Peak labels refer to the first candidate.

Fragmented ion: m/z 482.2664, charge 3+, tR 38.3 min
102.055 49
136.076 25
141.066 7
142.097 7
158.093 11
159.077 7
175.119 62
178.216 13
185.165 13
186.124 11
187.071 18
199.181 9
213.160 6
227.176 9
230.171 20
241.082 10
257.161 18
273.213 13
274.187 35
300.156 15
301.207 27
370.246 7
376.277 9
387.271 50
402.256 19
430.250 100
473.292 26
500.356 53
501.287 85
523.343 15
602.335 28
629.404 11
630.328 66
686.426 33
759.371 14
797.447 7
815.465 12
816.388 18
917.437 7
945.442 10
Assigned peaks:
175.119: y1 +R
274.187: y2 +V
387.271: y3 +L
500.356: y4 +L
629.404: y5 +E
686.426: y6 +G
815.465: y7 +E
301.207: b1 +[+229.1629]-A
430.250: b2 +E
501.287: b3 +A
630.328: b4 +E
759.371: b5 +E
816.388: b6 +G
945.442: b7 +E
158.093: y1-NH3
257.161: y2-NH3
370.246: y3-NH3
797.447: y7-H2O
273.213: a1
402.256: a2
473.292: a3
602.335: a4
917.437: a7
159.077: int(EG-CO)
185.165: int(LV-CO)
187.071: int(EG)
199.181: int(LL-CO)
213.160: int(LV)
227.176: int(LL)
300.156: int(GEL)
102.055: Imm-E
230.171: intact tag
Suggested sequence: [+229.1629]-AEAEEGELLVR
Assignment confidence: 0.99
Modified residues: a TMT 6/10/11-plex tag on the N-terminus | Molecular formula: C59[13C]4H106N15[15N]O22 | Precursor mass error: +0.1 ppm | Intensity explained: 90% | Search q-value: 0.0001 | Taxon: Mus musculus | Neutral mass: 1443.777 Da | Order taken from the database: none

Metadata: The sample derives from Mus musculus. Recorded for this sample: run type: fraction series; material: tibialis anterior muscle. Peptides were generated by digestion with trypsin. The instrument in this experiment was LTQ Orbitrap Elite; ions were fragmented by HCD.